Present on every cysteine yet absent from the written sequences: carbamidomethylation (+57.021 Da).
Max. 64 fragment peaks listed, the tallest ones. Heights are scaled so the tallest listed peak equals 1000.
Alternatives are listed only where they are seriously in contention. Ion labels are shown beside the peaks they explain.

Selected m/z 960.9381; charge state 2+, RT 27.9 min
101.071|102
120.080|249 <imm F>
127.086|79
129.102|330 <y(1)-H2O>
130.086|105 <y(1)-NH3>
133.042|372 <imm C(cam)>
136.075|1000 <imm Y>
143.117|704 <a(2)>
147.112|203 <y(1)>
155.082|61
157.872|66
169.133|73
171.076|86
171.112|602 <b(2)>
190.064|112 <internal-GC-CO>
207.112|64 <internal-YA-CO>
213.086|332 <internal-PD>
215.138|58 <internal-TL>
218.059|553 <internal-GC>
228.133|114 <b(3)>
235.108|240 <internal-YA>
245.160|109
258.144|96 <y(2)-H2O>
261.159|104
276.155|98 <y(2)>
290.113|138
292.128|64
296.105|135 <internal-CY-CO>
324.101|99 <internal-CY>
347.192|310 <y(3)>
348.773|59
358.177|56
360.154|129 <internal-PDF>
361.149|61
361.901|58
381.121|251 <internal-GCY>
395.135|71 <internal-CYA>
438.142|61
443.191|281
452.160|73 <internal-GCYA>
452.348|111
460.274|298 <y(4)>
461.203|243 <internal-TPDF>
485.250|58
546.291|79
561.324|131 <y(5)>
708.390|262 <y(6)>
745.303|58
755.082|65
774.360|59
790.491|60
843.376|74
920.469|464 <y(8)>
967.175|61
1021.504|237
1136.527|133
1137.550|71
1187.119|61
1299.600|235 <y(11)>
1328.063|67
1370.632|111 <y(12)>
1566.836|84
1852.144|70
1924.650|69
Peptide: GIGCYAYDTPDFTLAEK (99%)
Modified residues: only the fixed ones
Matched intensity: 74%
Backbone bonds with an ion: 11 of 16
Source protein: Nebulin (NEB, P20929)
Residues: 7046-7062
Species: Homo sapiens
Precursor neutral mass: 1919.862 Da
Order taken from the database: G1-I2, C4-Y5, Y7-T9, P10-D11

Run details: The biological source of the sample is Homo sapiens. Conditions of this sample: material: normal palmar fascia explant tissue; clinical group: normal (carpal tunnel surgery control). The protease here was trypsin. The mass spectrometer used for acquisition was Q Exactive.